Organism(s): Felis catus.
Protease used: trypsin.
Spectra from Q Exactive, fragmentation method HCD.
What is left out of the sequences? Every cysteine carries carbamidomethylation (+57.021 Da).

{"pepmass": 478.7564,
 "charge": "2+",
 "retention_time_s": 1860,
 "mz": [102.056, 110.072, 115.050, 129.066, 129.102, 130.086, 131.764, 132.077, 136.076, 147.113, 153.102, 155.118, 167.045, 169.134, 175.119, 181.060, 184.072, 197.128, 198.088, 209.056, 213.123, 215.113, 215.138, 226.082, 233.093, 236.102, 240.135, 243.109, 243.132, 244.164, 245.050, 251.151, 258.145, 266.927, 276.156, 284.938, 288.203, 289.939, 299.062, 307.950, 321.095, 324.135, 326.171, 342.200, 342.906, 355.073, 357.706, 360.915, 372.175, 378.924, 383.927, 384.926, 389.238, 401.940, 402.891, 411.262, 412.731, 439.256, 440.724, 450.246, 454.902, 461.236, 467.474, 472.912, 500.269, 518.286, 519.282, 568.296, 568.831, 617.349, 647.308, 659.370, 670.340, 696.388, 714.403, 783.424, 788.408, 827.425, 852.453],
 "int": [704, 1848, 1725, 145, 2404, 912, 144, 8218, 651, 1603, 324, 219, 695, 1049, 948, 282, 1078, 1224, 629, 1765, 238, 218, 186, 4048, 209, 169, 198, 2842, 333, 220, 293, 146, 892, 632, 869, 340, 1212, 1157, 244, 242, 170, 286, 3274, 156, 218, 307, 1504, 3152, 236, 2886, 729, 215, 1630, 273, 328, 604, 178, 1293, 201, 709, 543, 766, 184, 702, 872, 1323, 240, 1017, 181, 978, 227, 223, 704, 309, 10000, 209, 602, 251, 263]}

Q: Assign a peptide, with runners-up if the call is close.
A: NQPVEIEK
Posterior probability: 99%

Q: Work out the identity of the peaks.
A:
714.403  y(6)
226.082  b(2)-NH3
326.171  int(PVE)
243.109  b(2)
129.102  y(1)-H2O
389.238  y(3)
147.113  y(1)
357.706  y(6)^2+
518.286  y(4)
439.256  int(PVEI)
568.296  int(PVEIE)
617.349  y(5)
130.086  y(1)-NH3
258.145  y(2)-H2O
500.269  y(4)-H2O
276.156  y(2)
102.056  E immonium
696.388  y(6)-H2O
372.175  int(EIE)
215.113  a(2)
412.731  y(7)-H2O^2+
342.200  int(VEI)

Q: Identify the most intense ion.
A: m/z 714.403 = y(6); the last 6 residues (PVEIEK), charge 1+.

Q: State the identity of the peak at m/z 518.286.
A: That peak, m/z 518.286, is y(4): the last 4 residues (EIEK), charge 1+.

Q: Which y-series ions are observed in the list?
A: y1, y2, y3, y4, y5 and y6.